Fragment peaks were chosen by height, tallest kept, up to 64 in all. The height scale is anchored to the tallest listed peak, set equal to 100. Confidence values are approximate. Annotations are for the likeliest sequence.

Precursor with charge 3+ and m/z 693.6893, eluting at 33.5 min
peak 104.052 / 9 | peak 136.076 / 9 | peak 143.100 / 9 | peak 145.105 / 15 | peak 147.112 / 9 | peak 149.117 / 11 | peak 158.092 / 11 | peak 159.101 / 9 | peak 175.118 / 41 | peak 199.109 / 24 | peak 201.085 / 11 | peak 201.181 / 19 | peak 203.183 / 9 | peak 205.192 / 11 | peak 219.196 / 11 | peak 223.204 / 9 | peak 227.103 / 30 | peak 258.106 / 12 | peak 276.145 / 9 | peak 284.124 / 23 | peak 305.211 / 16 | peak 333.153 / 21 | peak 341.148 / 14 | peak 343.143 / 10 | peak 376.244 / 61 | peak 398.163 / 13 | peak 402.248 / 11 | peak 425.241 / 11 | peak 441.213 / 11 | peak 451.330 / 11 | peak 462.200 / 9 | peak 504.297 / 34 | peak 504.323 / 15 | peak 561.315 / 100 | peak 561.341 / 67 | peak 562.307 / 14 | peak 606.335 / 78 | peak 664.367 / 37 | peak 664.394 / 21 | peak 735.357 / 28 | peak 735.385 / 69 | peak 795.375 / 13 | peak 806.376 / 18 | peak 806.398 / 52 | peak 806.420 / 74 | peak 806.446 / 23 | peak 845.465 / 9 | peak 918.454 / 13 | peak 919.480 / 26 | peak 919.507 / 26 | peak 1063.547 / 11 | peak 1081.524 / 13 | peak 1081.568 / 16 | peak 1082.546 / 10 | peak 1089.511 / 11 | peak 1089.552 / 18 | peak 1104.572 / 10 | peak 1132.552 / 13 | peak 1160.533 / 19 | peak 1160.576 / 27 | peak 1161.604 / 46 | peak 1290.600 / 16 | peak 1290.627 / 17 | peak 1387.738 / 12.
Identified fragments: 175.118 y(1) +R | 402.248 y(3) +QV | 606.335 y(5) +GF | 735.385 y(6) +E | 806.420 y(7) +A | 919.507 y(8) +L | 1104.572 y(11) +GGA | 1161.604 y(12) +G | 1290.627 y(13) +E | 376.244 b(1) +(+304.21)-A | 918.454 b(6) | 1089.511 b(9) +GGG | 1160.576 b(10) +A | 158.092 y(1)-NH3 | 258.106 internal-AEG | 284.124 internal-PEG | 333.153 internal-GFQ | 341.148 internal-PEGG | 462.200 internal-EGFQ | 104.052 immonium M | 305.211 tag ion
Putative peptide: (+304.21)-AQGMPEGGGALAEGFQVR (confident)
Theoretical neutral mass: 2078.0522 Da | Bond coverage: 11 of 17 | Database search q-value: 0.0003 | From protein: Dynamin-type G domain-containing protein (MFN2, A0ABI8AIN0) | Organism: Felis catus | Observed mass: 2078.046 Da | Order taken from the database: Q2-P5, G14-F15, Q16-V17

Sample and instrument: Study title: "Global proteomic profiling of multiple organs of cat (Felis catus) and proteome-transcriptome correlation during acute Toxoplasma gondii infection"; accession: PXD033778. The sample comes from Felis catus. Experimental condition: time: 7 days post-infection. Digestion of the proteins employed trypsin. Instrument | TripleTOF 5600.